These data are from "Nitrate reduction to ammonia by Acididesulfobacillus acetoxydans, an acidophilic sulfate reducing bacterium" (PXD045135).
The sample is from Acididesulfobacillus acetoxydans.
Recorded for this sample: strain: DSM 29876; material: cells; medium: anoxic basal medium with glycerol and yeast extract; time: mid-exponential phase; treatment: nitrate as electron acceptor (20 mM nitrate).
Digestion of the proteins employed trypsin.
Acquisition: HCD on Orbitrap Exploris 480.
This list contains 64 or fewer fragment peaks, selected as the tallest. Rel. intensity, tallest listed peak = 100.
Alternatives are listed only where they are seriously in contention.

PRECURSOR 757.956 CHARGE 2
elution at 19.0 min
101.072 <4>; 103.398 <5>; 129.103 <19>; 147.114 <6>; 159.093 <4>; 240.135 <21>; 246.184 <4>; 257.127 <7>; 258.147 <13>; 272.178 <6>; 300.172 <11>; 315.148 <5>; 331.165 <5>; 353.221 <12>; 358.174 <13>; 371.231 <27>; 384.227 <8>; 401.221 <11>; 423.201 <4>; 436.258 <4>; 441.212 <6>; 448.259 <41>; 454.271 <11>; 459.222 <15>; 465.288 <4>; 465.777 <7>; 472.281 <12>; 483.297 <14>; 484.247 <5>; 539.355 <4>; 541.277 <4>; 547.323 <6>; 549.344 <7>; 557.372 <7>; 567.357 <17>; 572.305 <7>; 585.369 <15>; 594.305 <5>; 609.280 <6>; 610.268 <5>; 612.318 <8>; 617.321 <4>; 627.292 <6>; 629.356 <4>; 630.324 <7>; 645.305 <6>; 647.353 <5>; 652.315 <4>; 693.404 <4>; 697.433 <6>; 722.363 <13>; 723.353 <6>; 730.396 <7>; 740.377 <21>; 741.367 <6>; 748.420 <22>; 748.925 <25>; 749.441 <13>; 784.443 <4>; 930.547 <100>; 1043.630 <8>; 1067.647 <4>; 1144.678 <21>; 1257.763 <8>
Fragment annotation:
m/z 129.103: y1-H2O
m/z 147.114: y1
m/z 240.135: b2-H2O
m/z 258.147: b2
m/z 353.221: b3-H2O
m/z 371.231: b3
m/z 384.227: int PASK
m/z 401.221: int VPGF
m/z 448.259: y4
m/z 454.271: b4-H2O
m/z 465.777: y9++
m/z 472.281: b4
m/z 483.297: int PASKV
m/z 547.323: y5
m/z 557.372: a5
m/z 567.357: b5-H2O
m/z 585.369: b5
m/z 749.441: precursor-NH3++
m/z 930.547: y9
m/z 1043.630: y10
m/z 1067.647: b10
m/z 1144.678: y11
m/z 1257.763: y12
Candidate: EKITIPASKVPGFK (prob. 0.99)
Modified residues: none; Molecular formula: C71H119N17O19; Matched intensity: 57%; Backbone bonds with an ion: 7 of 13; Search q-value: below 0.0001; Protein match: Bacterial DNA-binding protein (DEACI_0534, A0A8S0X396); Position in protein: 67-80; Neutral mass: 1513.897 Da